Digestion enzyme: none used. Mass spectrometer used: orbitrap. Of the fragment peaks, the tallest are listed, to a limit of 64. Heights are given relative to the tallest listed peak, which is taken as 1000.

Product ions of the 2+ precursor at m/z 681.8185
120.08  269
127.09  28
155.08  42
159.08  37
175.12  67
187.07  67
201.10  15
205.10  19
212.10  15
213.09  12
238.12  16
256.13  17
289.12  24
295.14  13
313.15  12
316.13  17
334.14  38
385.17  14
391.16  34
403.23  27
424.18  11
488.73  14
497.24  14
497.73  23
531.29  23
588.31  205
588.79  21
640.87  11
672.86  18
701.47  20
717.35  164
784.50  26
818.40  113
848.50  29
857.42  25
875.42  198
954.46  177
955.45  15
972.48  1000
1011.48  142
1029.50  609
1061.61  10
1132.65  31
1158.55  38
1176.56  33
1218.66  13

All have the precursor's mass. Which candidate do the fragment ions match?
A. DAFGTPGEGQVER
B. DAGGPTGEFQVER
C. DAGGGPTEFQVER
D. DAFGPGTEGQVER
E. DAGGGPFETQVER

DAFGPGTEGQVER (D). The b and y ion matches total 12 for A, 6 for B, 6 for C, 14 for D and 6 for E.

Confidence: confident, 99%
Peak identities:
* 120.08 = F immonium
* 127.09 = internal GP-CO
* 155.08 = internal GP
* 159.08 = a2
* 175.12 = y1
* 187.07 = b2
* 205.10 = internal FG
* 212.10 = internal GPG
* 238.12 = internal PGT-H2O
* 256.13 = internal PGT
* 313.15 = internal GPGT
* 316.13 = b3-H2O
* 334.14 = b3
* 385.17 = internal PGTE
* 391.16 = b4
* 403.23 = y3
* 531.29 = y4
* 588.31 = y5
* 588.79 = y11^2
* 717.35 = y6
* 818.40 = y7
* 857.42 = y8-H2O
* 875.42 = y8
* 954.46 = y9-H2O
* 955.45 = y9-NH3
* 972.48 = y9
* 1011.48 = y10-H2O
* 1029.50 = y10
* 1158.55 = y11-H2O
* 1176.56 = y11